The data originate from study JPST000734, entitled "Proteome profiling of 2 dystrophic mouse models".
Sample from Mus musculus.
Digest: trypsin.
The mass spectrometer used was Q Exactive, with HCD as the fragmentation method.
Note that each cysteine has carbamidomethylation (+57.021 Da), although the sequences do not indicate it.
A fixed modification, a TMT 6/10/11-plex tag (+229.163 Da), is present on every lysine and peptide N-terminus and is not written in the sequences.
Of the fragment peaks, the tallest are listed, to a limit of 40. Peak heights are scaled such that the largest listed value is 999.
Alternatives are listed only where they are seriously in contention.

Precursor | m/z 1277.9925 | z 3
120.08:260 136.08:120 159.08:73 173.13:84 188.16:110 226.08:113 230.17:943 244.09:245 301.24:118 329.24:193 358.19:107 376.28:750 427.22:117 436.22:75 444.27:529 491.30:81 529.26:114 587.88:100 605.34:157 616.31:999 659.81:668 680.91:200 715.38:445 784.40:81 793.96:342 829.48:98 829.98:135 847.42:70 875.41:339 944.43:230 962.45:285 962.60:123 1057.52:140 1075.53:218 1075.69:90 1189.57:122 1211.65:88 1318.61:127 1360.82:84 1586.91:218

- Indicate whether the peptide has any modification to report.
  Negative.

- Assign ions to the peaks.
  376.28 [y1 +K]; 491.30 [y2 +D]; 605.34 [y3 +N]; 962.60 [y4 +K]; 1075.69 [y5 +L]; 587.88 [y6 2+ +V]; 1360.82 [y8 +GE]; 680.91 [y8 2+]; 1586.91 [y10 +PE]; 793.96 [y10 2+]; 829.48 [y11 2+ +A]; 329.24 [b1 +V]; 444.27 [b2 +D]; 616.31 [b4 +GD]; 715.38 [b5 +V]; 875.41 [b6 +C]; 962.45 [b7 +S]; 1075.53 [b8 +L]; 1189.57 [b9 +N]; 1318.61 [b10 +E]; 944.43 [b7-H2O]; 1057.52 [b8-H2O]; 301.24 [a1]; 847.42 [a6]; 159.08 [internal-TG]; 226.08 [internal-NE-H2O]; 244.09 [internal-NE]; 120.08 [immonium F]; 136.08 [immonium Y]; 230.17 [tag ion]; 829.98 [y11 2+ isotope]

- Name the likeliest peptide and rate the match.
  VDGDVCSLNEFSITGSTYAPEGEVLKNDK
ID confidence: firm
Lower-ranked matches: none

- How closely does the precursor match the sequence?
  The calculated value is m/z 1277.9904, and the resulting error is +1.7 ppm.